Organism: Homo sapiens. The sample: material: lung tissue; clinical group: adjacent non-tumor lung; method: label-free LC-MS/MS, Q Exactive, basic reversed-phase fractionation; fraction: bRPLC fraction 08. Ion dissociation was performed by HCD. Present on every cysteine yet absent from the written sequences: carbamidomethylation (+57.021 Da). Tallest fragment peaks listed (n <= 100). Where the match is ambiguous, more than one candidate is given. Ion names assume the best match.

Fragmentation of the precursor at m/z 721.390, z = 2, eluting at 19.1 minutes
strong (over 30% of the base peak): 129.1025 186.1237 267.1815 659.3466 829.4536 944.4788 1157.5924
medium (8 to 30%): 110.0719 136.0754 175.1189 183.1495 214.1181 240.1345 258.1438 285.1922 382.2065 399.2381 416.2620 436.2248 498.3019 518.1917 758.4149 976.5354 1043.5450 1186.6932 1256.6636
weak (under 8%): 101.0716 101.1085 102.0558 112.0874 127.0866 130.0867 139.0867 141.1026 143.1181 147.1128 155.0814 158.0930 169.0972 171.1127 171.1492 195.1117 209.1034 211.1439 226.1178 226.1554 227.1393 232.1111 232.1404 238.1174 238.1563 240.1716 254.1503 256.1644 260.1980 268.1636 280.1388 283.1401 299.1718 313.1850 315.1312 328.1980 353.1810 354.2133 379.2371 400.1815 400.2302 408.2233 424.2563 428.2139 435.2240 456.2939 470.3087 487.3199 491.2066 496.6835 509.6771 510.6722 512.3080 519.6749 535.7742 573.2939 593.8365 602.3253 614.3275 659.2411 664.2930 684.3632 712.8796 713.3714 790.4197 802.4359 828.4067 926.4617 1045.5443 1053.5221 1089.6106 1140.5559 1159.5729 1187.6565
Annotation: {"y1 +R": 175.1189, "y2 +G": 232.1404, "y4 +AL": 416.2620, "y6 +GE": 602.3253, "y7 +G": 659.3466, "y8 +V": 758.4149, "y9 +A": 829.4536, "y10 +D": 944.4788, "y11 +V": 1043.5450, "y12 +N": 1157.5924, "y13 +V": 1256.6636, "b2 +GK": 186.1237, "b3 +V": 285.1922, "b4 +N": 399.2381, "b5 +V": 498.3019, "b7 +DA": 684.3632, "y1-NH3": 158.0930, "y3-NH3": 328.1980, "y10-H2O": 926.4617, "y12-NH3": 1140.5559, "b2-NH3": 169.0972, "b3-H2O": 267.1815, "b3-NH3": 268.1636, "b4-NH3": 382.2065, "a5": 470.3087, "precursor-NH3++": 712.8796, "internal AV-CO": 143.1181, "internal AV": 171.1127, "internal VN": 214.1181, "internal VNV": 313.1850, "internal GGEA": 315.1312, "internal NVDA": 400.1815, "internal VNVD": 428.2139, "immonium K": 101.1085, "immonium E": 102.0558, "immonium R-NH3": 112.0874}
First choice: GKVNVDAVGGEALGR [99%]
Modified residues: none; Calculated monoisotopic mass: 1440.7685 Da; Matched intensity: 58%; Protein match: Hemoglobin subunit delta (HBD, P02042); Organism: Homo sapiens; Residues whose order the peaks leave open: G1-K2, G10-E11, A12-L13